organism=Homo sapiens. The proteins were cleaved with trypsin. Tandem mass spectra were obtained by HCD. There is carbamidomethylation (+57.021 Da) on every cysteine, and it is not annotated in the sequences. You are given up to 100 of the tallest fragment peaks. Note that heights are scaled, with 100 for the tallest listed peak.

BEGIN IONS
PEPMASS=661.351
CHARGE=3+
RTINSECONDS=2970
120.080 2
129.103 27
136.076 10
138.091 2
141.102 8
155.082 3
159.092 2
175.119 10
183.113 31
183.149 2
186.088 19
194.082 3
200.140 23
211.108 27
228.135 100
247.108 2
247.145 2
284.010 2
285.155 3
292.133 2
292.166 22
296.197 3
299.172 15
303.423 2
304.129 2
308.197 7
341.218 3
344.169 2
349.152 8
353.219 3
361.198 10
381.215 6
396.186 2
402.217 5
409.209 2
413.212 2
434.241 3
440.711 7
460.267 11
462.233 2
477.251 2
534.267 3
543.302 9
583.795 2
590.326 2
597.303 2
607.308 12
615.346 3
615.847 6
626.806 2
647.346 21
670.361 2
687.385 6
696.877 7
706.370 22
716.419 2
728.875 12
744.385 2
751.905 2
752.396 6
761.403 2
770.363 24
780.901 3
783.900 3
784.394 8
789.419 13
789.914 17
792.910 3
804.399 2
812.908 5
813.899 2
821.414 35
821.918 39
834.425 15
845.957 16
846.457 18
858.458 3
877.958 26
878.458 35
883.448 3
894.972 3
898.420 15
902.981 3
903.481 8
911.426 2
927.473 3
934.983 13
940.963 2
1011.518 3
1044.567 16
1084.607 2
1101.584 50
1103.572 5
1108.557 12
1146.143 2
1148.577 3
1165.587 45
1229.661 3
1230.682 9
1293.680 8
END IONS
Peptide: LNLGQYKGPIQYM(ox)VWR (confidence 99%)
Modified residues: oxidation on M13; Chemical formula: C92H140N24O23S; Calculated monoisotopic mass: 1981.0244 Da; Protein's organism: Homo sapiens; Precursor neutral mass: 1981.031 Da
Assigned peaks: Imm-Y = 136.076 | internal GP = 155.082 | Imm-W = 159.092 | y1 = 175.119 | internal GQ = 186.088 | a2 = 200.140 | b2-NH3 = 211.108 | b2 = 228.135 | internal NLG = 285.155 | internal YK = 292.166 | internal LGQ = 299.172 | b3 = 341.218 | y2-NH3 = 344.169 | internal GQY = 349.152 | y2 = 361.198 | b4-NH3 = 381.215 | internal NLGQ = 413.212 | y3 = 460.267 | internal LGQY = 462.233 | y4-CH4SO = 543.302 | y4 = 607.308 | y10-CH4SO^2+ = 615.346 | y10^2+ = 647.346 | y11-CH4SO^2+ = 696.877 | y5-CH4SO = 706.370 | y11^2+ = 728.875 | y5 = 770.363 | y12-NH3^2+ = 784.394 | y13-CH4SO^2+ = 789.419 | y12^2+ = 792.910 | y13-NH3^2+ = 812.908 | y13^2+ = 821.414 | y13^2+ isotope = 821.918 | y6-CH4SO = 834.425 | y14-CH4SO^2+ = 845.957 | y14-CH4SO^2+ isotope = 846.457 | y14^2+ = 877.958 | y14^2+ isotope = 878.458 | y6 = 898.420 | y15-CH4SO^2+ = 902.981 | y15^2+ = 934.983 | y7 = 1011.518 | y8-CH4SO = 1044.567 | b10 = 1084.607 | y9-CH4SO = 1101.584 | y8 = 1108.557 | y9-NH3 = 1148.577 | y9 = 1165.587 | y10 = 1293.680